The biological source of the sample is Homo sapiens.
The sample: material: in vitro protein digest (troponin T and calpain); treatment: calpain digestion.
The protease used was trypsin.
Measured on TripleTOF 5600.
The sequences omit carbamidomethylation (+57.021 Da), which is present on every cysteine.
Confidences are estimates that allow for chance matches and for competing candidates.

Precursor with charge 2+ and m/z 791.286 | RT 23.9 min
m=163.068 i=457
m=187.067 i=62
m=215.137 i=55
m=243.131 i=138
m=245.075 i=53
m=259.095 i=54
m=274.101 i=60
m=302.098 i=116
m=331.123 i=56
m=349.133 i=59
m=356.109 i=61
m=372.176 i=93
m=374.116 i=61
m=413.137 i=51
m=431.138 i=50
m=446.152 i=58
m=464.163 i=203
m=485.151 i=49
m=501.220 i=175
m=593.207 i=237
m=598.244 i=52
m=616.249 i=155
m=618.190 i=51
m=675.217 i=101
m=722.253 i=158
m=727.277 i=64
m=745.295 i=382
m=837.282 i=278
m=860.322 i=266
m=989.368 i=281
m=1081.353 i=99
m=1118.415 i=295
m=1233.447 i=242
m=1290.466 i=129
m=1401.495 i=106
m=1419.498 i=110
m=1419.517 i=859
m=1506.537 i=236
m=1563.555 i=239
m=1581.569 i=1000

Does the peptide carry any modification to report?
Nope.

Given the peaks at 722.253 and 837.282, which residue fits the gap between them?
A difference of 115.029 is observed; it matches aspartate (D), residue mass 115.027.

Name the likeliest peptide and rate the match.
LEEEDEDEEDGESG, probability 0.99

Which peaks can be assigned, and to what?
349.133 → y4
464.163 → y5
593.207 → y6
722.253 → y7
837.282 → y8
1081.353 → y10
243.131 → b2
372.176 → b3
501.220 → b4
616.249 → b5
745.295 → b6
860.322 → b7
989.368 → b8
1118.415 → b9
1233.447 → b10
1290.466 → b11
1419.498 → b12
1506.537 → b13
274.101 → y3-H2O
331.123 → y4-H2O
446.152 → y5-H2O
598.244 → b5-H2O
727.277 → b6-H2O
1401.495 → b12-H2O
215.137 → a2
1581.569 → precursor
259.095 → internal EE
302.098 → internal EDG